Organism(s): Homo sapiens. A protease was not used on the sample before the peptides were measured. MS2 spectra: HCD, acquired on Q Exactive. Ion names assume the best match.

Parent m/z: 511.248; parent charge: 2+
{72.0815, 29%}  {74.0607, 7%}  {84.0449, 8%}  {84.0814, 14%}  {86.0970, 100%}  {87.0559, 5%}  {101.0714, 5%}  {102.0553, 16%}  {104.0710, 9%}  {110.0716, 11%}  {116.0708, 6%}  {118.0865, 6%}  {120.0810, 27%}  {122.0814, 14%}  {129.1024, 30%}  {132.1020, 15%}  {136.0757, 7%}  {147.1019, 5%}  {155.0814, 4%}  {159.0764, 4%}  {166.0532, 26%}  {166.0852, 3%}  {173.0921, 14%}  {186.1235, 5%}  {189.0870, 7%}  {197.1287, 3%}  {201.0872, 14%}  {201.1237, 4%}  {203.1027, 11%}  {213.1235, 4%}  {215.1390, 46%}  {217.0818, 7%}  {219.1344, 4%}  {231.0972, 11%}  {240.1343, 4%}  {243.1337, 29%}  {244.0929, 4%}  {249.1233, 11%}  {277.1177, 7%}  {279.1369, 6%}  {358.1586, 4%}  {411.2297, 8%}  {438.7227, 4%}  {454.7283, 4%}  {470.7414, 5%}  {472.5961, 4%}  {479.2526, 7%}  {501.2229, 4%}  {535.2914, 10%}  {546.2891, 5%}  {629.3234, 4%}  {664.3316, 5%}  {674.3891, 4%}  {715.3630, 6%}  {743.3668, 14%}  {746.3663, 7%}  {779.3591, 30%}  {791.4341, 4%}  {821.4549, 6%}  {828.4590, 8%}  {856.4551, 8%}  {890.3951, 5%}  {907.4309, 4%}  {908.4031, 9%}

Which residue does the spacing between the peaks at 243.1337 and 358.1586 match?
The step is 115.0249; aspartate (D) has residue mass 115.0269 and matches it.

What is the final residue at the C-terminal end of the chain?
L/I = leucine or isoleucine.

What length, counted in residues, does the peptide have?
9 residues in total.

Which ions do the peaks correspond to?
132.1020	y1
279.1369	y2
535.2914	y5
664.3316	y6
779.3591	y7
908.4031	y8
243.1337	b2
358.1586	b3
890.3951	b8
715.3630	y7-CH4SO
215.1390	a2
84.0449	imm E-H2O
84.0814	imm K-NH3
86.0970	imm L/I
102.0553	imm E

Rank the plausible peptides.
1) LEDEGKAM(ox)L (confidence 0.95)

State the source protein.
Protein FAM184A (FAM184A, Q8NB25), residues 810 to 818.

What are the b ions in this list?
b2, b3 and b8.

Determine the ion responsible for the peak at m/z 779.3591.
Identity of m/z 779.3591: y7 - the last 7 residues (DEGKAML), charge 1+.

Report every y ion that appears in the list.
y1, y2, y5, y6, y7 and y8.